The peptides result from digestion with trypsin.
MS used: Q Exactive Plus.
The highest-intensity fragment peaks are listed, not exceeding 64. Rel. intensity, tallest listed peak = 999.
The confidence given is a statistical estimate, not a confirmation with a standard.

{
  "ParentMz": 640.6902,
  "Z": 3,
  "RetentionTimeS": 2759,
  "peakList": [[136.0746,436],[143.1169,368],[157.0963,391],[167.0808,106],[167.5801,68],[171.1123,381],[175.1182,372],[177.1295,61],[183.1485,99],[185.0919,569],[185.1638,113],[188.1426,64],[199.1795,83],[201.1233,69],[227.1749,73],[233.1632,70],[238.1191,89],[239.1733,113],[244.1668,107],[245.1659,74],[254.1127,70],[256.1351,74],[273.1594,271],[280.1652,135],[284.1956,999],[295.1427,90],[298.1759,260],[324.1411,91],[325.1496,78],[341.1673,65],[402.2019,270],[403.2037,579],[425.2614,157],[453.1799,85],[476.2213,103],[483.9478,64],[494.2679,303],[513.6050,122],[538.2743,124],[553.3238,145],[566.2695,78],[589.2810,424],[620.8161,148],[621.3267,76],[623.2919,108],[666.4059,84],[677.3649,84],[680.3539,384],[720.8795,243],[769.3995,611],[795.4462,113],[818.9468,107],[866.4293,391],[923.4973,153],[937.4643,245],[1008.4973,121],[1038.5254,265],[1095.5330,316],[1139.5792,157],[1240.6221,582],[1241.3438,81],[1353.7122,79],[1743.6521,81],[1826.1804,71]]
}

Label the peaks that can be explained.
175.12 [y(1) +R]; 425.26 [y(3) +HL]; 553.32 [y(4) +Q]; 666.41 [y(5) +L]; 795.45 [y(6) +E]; 923.50 [y(7) +Q]; 1038.53 [y(8) +D]; 1139.58 [y(9) +T]; 1240.62 [y(10) +T]; 620.82 [y(10)^2+]; 1353.71 [y(11) +I]; 677.36 [y(11)^2+]; 720.88 [y(12)^2+ +S]; 769.40 [y(13)^2+ +P]; 818.95 [y(14)^2+ +V]; 171.11 [b(2) +GL]; 284.20 [b(3) +I]; 143.12 [a(2)]; 280.17 [internal PSI-H2O]; 298.18 [internal PSI]

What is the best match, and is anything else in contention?
GLIVPSITTDQELQHLR, 99%

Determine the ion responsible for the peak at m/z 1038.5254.
m/z 1038.5254 is y(8): the last 8 residues (DQELQHLR), charge 1+.

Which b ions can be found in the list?
b2 and b3.

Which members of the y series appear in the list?
y1, y3, y4, y5, y6, y7, y8, y9, y10, y11, y12, y13 and y14.

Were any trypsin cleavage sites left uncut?
None present.